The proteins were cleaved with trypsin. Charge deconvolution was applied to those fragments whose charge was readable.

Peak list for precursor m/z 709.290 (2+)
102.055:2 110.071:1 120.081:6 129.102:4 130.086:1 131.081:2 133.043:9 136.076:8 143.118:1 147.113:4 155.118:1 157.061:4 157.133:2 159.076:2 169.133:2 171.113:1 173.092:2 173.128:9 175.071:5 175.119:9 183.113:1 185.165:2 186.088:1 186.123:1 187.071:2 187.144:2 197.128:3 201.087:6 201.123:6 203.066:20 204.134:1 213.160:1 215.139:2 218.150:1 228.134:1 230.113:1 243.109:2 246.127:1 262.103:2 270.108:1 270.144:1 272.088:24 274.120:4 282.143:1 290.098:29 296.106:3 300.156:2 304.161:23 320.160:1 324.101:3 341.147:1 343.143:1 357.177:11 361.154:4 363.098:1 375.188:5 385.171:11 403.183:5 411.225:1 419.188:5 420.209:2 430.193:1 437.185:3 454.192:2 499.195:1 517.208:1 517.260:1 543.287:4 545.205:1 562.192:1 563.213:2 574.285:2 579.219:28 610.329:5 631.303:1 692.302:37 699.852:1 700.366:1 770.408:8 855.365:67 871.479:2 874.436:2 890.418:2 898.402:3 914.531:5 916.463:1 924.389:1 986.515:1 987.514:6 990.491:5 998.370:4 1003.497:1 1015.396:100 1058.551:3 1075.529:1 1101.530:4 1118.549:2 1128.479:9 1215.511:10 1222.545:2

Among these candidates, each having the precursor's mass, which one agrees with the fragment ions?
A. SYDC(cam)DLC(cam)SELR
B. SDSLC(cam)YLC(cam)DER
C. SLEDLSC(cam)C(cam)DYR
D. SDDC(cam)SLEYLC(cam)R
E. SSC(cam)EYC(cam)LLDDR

Answer B: SDSLC(cam)YLC(cam)DER. b and y ions with a match: 1 for A, 13 for B, 2 for C, 3 for D and 2 for E.

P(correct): 99%
Identified fragments: 175.119 y1, 304.161 y2, 419.188 y3, 579.219 y4, 692.302 y5, 855.365 y6, 1015.396 y7, 1128.479 y8, 1215.511 y9, 203.066 b2, 290.098 b3, 403.183 b4, 563.213 b5, 562.192 y4-NH3, 998.370 y7-NH3, 499.195 y7-H2O++, 272.088 b3-H2O, 385.171 b4-H2O, 545.205 b5-H2O, 175.071 a2, 262.103 a3, 375.188 a4, 173.128 internal SL-CO, 183.113 internal SL-H2O, 201.123 internal SL, 246.127 internal LC(cam)-CO, 274.120 internal LC(cam), 296.106 internal C(cam)Y-CO, 324.101 internal C(cam)Y, 343.143 internal SLC(cam)-H2O, 361.154 internal SLC(cam), 437.185 internal LC(cam)Y, 102.055 imm E, 133.043 imm C(cam), 136.076 imm Y